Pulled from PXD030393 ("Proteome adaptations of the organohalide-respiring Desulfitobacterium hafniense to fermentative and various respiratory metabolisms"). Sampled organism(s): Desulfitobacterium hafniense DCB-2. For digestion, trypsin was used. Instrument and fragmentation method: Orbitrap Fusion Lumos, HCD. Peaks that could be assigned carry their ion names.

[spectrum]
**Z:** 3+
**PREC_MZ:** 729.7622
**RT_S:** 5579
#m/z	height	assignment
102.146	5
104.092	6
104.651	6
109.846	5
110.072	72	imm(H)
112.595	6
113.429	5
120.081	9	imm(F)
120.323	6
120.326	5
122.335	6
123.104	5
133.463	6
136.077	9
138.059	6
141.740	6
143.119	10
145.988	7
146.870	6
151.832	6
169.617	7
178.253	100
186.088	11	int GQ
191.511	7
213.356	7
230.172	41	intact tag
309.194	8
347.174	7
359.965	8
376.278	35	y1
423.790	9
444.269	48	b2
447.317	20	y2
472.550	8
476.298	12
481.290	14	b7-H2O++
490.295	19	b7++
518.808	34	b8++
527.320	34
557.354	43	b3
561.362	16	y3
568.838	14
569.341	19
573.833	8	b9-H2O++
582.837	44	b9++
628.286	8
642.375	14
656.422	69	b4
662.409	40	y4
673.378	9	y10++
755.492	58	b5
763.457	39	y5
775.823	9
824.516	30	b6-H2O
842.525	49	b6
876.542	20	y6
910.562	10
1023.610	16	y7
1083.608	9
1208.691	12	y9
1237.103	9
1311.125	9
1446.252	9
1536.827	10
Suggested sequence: (tmt)-VDLVVSHGQFLTTNAK(tmt)
Assignment confidence: 99%
Modified residues: a TMT 6/10/11-plex tag on the N-terminus and a TMT 6/10/11-plex tag on K16 | Molecular formula: C93[13C]8H165N23[15N]2O28 | Explained intensity: 63% | Cleavages seen: 14 of 15 | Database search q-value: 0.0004